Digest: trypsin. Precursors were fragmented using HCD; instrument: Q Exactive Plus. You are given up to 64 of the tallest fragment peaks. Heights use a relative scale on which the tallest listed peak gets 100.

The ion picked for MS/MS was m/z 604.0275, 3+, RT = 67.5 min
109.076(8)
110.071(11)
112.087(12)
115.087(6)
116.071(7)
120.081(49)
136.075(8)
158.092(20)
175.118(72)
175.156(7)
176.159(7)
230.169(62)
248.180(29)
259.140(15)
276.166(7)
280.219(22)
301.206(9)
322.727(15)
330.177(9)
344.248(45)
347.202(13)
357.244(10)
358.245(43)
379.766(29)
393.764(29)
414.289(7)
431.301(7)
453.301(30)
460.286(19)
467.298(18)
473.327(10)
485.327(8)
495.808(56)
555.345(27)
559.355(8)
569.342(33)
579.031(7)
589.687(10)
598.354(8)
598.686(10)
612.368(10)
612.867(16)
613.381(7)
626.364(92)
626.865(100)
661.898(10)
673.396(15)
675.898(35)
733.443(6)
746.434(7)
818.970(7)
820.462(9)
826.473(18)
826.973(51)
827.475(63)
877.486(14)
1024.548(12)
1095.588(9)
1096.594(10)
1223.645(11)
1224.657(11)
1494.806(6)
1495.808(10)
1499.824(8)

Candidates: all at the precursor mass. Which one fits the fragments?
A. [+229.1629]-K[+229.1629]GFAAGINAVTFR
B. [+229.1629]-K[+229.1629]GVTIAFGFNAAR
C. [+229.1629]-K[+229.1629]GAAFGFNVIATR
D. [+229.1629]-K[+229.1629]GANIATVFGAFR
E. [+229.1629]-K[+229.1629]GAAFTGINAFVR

Answer: C, [+229.1629]-K[+229.1629]GAAFGFNVIATR. Totals of matched b and y ions: 7 for A, 3 for B, 19 for C, 5 for D and 9 for E.

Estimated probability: 99%
Peaks accounted for:
m/z 112.087: imm. R-NH3
m/z 120.081: imm. F
m/z 158.092: y1-NH3
m/z 175.118: y1
m/z 230.169: intact tag
m/z 259.140: y2-NH3
m/z 276.166: y2
m/z 322.727: b2²⁺
m/z 330.177: y3-NH3
m/z 347.202: y3
m/z 358.245: b3²⁺
m/z 393.764: b4²⁺
m/z 460.286: y4
m/z 467.298: b5²⁺
m/z 495.808: b6²⁺
m/z 559.355: y5
m/z 569.342: b7²⁺
m/z 598.354: p-NH3³⁺
m/z 598.686: p-NH3³⁺ M+1
m/z 626.364: b8²⁺
m/z 626.865: b8²⁺ M+1
m/z 673.396: y6
m/z 675.898: b9²⁺
m/z 820.462: y7
m/z 877.486: y8
m/z 1024.548: y9
m/z 1095.588: y10
m/z 1096.594: y10 M+1
m/z 1223.645: y12
m/z 1224.657: y12 M+1